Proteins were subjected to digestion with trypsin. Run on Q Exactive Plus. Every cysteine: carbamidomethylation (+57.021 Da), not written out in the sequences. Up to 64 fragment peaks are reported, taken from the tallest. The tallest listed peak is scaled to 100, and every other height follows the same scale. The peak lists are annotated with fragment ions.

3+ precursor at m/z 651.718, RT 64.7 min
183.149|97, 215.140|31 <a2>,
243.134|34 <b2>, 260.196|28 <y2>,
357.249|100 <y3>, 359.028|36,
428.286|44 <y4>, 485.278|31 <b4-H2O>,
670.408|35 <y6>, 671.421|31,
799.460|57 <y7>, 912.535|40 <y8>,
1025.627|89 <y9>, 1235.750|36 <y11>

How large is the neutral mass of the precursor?
1952.132 Da = 3 × (m/z − 1.00728).

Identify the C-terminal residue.
Lysine [K].

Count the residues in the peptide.
It has 17 residues.

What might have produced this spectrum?
1. ELFLSQPILLELEAPLK (99%)

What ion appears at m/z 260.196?
m/z 260.196: y2, the last 2 residues (LK), charge 1+.

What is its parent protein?
Serine/threonine-protein phosphatase (NEZAVI_LOCUS3348, A0A9P0E9Q6), residues 44 to 60.